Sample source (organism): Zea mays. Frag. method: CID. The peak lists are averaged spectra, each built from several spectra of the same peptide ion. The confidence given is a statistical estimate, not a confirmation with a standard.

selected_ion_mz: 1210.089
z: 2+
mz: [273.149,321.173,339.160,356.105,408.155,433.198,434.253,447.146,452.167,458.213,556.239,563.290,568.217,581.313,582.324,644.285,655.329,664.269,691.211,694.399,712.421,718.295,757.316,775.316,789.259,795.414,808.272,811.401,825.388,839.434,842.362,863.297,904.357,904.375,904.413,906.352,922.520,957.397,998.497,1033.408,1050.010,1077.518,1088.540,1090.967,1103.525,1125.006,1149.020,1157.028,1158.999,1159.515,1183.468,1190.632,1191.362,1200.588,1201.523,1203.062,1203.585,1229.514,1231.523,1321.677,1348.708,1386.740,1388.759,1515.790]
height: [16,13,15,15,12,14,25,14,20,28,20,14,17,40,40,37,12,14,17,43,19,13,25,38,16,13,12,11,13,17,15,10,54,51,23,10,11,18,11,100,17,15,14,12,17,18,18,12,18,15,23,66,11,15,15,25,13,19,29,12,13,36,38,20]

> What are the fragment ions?
y3 +SSK at 321.173; y4 +L at 434.253; y5 +F at 581.313; y6 +I at 694.399; y11 at 1190.632; y13 +PV at 1386.740; y14 +E at 1515.790; y21 2+ at 1125.006; b5 at 458.213; b7 +GE at 644.285; b8 +M at 775.316; b9 +E at 904.375; b10 +E at 1033.408; b12 +PV at 1229.514; y5-H2O at 563.290; b4-H2O at 339.160; b8-H2O at 757.316; parent-NH3 2+ at 1201.523; int GEME at 447.146

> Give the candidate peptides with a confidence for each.
#1 VAGETGEMEEPVPGDVQIFLSSK (high)

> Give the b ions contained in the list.
b5, b7, b8, b9, b10 and b12.

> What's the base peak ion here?
The ion observed at m/z 1033.408 is b10. It represents the first 10 residues (VAGETGEMEE), charge 1+.

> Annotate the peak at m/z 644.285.
The peak at m/z 644.285 is the ion b7, which here means the first 7 residues (VAGETGE), charge 1+.

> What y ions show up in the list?
y3, y4, y5, y6, y11, y13, y14 and y21.